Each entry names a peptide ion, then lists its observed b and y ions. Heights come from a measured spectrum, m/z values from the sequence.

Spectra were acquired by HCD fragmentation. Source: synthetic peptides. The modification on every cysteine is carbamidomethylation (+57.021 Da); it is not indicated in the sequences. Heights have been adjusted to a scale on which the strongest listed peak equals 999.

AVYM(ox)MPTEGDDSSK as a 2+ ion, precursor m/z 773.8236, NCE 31
(147.113 283) y(1)
(171.113 271) b(2)
(234.145 105) y(2)
(321.177 178) y(3)
(334.176 182) b(3)
(436.204 187) y(4)
(468.201 182) y(9)++
(481.212 208) b(4)
(608.252 308) y(6)
(612.252 20) b(5)
(737.295 54) y(7)
(738.305 55) y(13)++
(935.395 999) y(9)
(1066.436 219) y(10)

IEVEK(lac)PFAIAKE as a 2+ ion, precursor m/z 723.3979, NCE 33
(148.060 14) y(1)
(243.134 957) b(2)
(276.155 232) y(2)
(342.202 157) b(3)
(347.193 250) y(3)
(388.221 25) y(7)++
(460.277 115) y(4)
(471.245 81) b(4)
(488.279 86) y(8)++
(531.314 128) y(5)
(552.800 10) y(9)++
(602.335 6) y(10)++
(671.361 44) b(5)
(678.382 53) y(6)
(768.414 7) b(6)
(775.435 999) y(7)
(915.482 14) b(7)
(975.551 282) y(8)
(986.519 35) b(8)
(1104.594 243) y(9)
(1203.662 291) y(10)
(1332.705 79) y(11)

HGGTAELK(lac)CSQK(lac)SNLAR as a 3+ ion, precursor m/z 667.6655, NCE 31
(175.119 845) y(1)
(195.088 334) b(2)
(246.156 516) y(2)
(252.109 182) b(3)
(359.240 176) y(3)
(380.719 255) y(6)++
(424.194 184) b(5)
(433.722 194) b(8)++
(444.749 43) y(7)++
(473.283 509) y(4)
(488.265 408) y(8)++
(553.237 689) b(6)
(557.253 71) b(10)++
(560.315 977) y(5)
(666.321 999) b(7)
(760.431 932) y(6)
(764.857 67) b(13)++
(824.920 78) y(13)++
(866.437 488) b(8)
(888.490 432) y(7)
(975.522 765) y(8)
(1113.499 139) b(10)

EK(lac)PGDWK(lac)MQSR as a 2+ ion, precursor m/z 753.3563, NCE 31
(175.119 500) y(1)
(262.151 59) y(2)
(330.166 286) b(2)
(361.187 41) y(5)++
(390.210 94) y(3)
(454.226 135) y(6)++
(521.250 140) y(4)
(588.777 853) y(9)++
(688.835 36) y(10)++
(721.366 172) y(5)
(907.445 166) y(6)
(985.463 31) b(7)
(1022.472 59) y(7)
(1079.494 166) y(8)
(1116.503 28) b(8)
(1176.547 999) y(9)

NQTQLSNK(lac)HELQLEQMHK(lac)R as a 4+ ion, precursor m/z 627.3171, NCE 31
(175.119 273) y(1)
(215.116 108) y(4)+++
(243.109 999) b(2)
(256.651 159) y(3)++
(322.171 31) y(4)++
(344.156 153) b(3)
(375.235 286) y(2)
(386.200 59) y(5)++
(450.721 111) y(6)++
(472.215 20) b(4)
(498.583 10) b(12)+++
(507.263 119) y(7)++
(507.593 43) y(11)+++
(512.294 611) y(3)
(536.278 12) b(13)+++
(562.278 96) b(9)++
(571.293 116) y(8)++
(574.298 125) y(12)+++
(585.299 28) b(5)
(612.312 152) y(13)+++
(621.978 5) b(15)+++
(641.323 627) y(14)+++
(643.334 384) y(4)
(679.018 418) y(15)+++
(692.356 230) y(10)++
(721.704 43) y(16)+++
(747.371 56) b(12)++
(755.387 370) y(17)+++
(760.886 293) y(11)++
(771.393 417) y(5)
(860.944 109) y(12)++
(900.436 280) y(6)
(917.965 138) y(13)++
(961.481 321) y(14)++
(986.490 8) b(8)
(1013.520 210) y(7)
(1018.023 447) y(15)++
(1066.513 2) b(17)++
(1082.052 8) y(16)++
(1141.578 91) y(8)
(1254.662 79) y(9)
(1383.705 36) y(10)
(1520.764 25) y(11)
(1863.920 8) b(15)

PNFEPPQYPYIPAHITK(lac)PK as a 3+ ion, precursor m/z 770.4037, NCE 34
(147.113 283) y(1)
(212.103 890) b(2)
(244.166 460) y(2)
(359.171 421) b(3)
(398.240 307) y(6)++
(444.282 200) y(3)
(482.285 216) y(8)++
(488.214 340) b(4)
(545.329 300) y(4)
(585.267 171) b(5)
(658.413 201) y(5)
(668.885 63) y(11)++
(750.417 72) y(12)++
(795.472 173) y(6)
(810.378 307) b(7)
(866.509 96) y(7)
(911.499 827) y(15)++
(963.562 999) y(8)
(973.441 443) b(8)
(1076.646 86) y(9)
(1233.557 69) b(10)
(1239.710 120) y(10)
(1336.762 627) y(11)
(1499.826 105) y(12)